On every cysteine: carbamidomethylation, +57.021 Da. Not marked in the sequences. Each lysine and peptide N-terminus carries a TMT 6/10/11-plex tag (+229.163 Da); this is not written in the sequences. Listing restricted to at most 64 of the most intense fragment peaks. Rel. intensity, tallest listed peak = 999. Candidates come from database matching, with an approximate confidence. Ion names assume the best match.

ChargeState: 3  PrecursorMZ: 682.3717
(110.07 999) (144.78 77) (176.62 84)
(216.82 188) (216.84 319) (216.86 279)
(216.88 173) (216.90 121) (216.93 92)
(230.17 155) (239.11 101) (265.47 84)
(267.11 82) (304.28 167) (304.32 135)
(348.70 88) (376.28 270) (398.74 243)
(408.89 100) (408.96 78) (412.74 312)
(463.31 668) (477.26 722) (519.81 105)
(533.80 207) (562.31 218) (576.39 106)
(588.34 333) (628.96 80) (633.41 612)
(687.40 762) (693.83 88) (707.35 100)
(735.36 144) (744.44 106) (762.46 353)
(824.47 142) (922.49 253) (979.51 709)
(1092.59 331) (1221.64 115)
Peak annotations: 376.28 y1 +K | 463.31 y2 +S | 576.39 y3 +I | 633.41 y4 +G | 762.46 y5 +E | 922.49 y6 +C | 979.51 y7 +G | 1092.59 y8 +L | 1221.64 y9 +E | 588.34 b3 +MVQ | 687.40 b4 +V | 824.47 b5 +H | 412.74 b5^2 | 477.26 b6^2 +E | 533.80 b7^2 +L | 562.31 b8^2 +G | 735.36 b11^2 +CEG | 744.44 y5-H2O | 110.07 H immonium | 230.17 whole tag
Possible identities:
1. MVQVHELGCEGISK: 0.99
PTMs: only the fixed ones
Formula: C82[13C]8H151N21[15N]2O26S2
Calculated monoisotopic mass: 2044.0851 Da
Precursor error: +4.0 ppm
Cleavages seen: 11 of 13
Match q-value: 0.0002
Taxon: Rattus norvegicus
Measured neutral mass: 2044.093 Da
Order taken from the database: M1-Q3

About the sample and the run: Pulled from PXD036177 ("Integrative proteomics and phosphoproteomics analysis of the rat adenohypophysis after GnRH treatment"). Biological source: Rattus norvegicus. Experimental condition: material: adenohypophysis; multiplexed conditions: negative control and GnRH (gonadorelin) treated. The digestion used trypsin. Spectra were recorded on Q Exactive HF using HCD fragmentation.